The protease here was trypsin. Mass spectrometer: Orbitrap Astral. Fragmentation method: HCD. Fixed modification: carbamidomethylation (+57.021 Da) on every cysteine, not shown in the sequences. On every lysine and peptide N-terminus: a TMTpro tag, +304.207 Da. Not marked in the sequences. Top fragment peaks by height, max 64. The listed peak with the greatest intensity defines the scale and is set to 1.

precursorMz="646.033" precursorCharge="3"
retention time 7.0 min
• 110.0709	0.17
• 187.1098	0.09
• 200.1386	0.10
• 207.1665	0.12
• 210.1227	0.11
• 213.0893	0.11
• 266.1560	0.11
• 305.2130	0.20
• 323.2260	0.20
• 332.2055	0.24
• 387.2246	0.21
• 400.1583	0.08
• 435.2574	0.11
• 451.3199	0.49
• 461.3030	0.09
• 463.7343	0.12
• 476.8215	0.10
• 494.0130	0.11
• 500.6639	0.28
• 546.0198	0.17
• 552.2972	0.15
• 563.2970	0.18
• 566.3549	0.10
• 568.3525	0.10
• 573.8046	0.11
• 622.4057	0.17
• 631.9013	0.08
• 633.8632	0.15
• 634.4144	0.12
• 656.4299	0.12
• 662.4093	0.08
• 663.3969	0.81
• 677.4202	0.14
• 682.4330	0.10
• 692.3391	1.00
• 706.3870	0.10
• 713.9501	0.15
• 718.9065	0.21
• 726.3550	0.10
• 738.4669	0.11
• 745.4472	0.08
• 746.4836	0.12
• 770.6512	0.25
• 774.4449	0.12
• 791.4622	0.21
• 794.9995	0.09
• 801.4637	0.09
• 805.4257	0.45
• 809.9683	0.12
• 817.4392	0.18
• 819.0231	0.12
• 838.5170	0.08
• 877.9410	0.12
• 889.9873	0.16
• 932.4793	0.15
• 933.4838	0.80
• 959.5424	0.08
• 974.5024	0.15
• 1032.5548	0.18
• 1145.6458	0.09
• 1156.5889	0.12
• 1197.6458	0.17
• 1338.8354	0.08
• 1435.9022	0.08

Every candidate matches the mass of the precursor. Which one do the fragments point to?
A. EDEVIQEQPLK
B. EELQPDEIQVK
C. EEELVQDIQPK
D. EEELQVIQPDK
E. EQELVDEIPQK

Selected: D, EEELQVIQPDK. Matched b and y fragment ions: 1 for A, 2 for B, 5 for C, 11 for D and 1 for E.

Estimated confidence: 0.99
Ions assigned:
692.3391: b3
663.3969: y3
933.4838: b5
451.3199: y1
805.4257: b4
332.2055: y3++
387.2246: y4-H2O++
791.4622: y4
305.2130: intact tag
563.2970: b2
1032.5548: b6
774.4449: y4-NH3
566.3549: y2
1145.6458: b7